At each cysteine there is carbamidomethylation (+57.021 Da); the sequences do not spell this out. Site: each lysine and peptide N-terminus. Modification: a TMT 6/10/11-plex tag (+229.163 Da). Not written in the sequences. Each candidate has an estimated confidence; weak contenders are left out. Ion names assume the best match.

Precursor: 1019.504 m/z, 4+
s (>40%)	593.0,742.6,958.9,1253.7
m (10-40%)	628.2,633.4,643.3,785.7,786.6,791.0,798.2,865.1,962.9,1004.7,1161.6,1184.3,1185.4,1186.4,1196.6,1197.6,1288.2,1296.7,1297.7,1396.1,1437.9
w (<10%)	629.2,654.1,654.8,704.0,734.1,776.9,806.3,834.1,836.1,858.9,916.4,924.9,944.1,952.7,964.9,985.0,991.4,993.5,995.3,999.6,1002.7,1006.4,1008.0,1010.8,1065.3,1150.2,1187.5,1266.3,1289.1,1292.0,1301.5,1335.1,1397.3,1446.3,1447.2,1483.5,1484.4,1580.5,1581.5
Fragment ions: 628.2 y6, 1184.3 y11, 593.0 y11^2, 643.3 y12^2 +T, 1483.5 y14 +PT, 742.6 y14^2, 785.7 y15^2 +S, 991.4 y19^2, 865.1 b5, 1065.3 b7 +AE, 633.4 b9^2 +EA, 1580.5 b12 +SDI, 1196.6 b20^2, 1296.7 b22^2 +IS, 1396.1 b24^2 +PT, 629.2 y6 M+1, 1484.4 y14 M+1, 1581.5 b12 M+1
Best hit: TLYEEAEEASDISQQVANLAISPTTPGPSW[Dioxidation]PGDALR
Estimated probability: 35%
Close rivals: none of these (confidence 65%)

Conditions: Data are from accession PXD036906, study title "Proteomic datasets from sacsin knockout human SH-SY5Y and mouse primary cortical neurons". Material from Mus musculus was analysed. Proteins were cut into peptides with trypsin. Method used for fragmentation: CID. Low-resolution MS/MS; allow 0.5 m/z on fragment masses.